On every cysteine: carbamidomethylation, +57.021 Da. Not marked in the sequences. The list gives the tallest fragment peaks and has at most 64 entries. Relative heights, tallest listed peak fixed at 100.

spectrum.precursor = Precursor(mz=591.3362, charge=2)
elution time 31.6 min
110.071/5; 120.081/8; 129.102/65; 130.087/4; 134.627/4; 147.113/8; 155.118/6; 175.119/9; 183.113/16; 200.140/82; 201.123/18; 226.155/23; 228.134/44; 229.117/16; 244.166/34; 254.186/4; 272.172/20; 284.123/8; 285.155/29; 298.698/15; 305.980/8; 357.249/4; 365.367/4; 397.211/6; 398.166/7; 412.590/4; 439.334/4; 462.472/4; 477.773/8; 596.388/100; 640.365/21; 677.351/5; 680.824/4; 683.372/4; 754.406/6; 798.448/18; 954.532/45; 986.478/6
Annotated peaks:
y_1 +R 175.12
y_2 +P 272.17
y_5 +PKV 596.39
y_5^2+ 298.70
y_7 +SD 798.45
y_9 +GV 954.53
y_9^2+ 477.77
b_2 +NL 228.13
b_3 +G 285.16
b_8-H2O^2+ 397.21
a_2 200.14
int. PK 226.16
Candidates, best first:
  NLGVSDPKVPR | 99%
PTMs: none; Monoisotopic mass: 1180.6564 Da; Cleavages seen: 6 of 10; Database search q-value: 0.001; Taxon: Homo sapiens; Order not shown by the fragments: N1-L2, S5-D6, P7-V9

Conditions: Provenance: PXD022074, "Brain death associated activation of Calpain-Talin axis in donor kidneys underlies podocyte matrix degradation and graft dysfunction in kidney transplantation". Organism of origin: Homo sapiens. Sample details: run type: fraction series; material: kidney cortex biopsy, pooled; fraction: gel slice 08. The proteins were cleaved with trypsin. These spectra were measured on Q Exactive HF.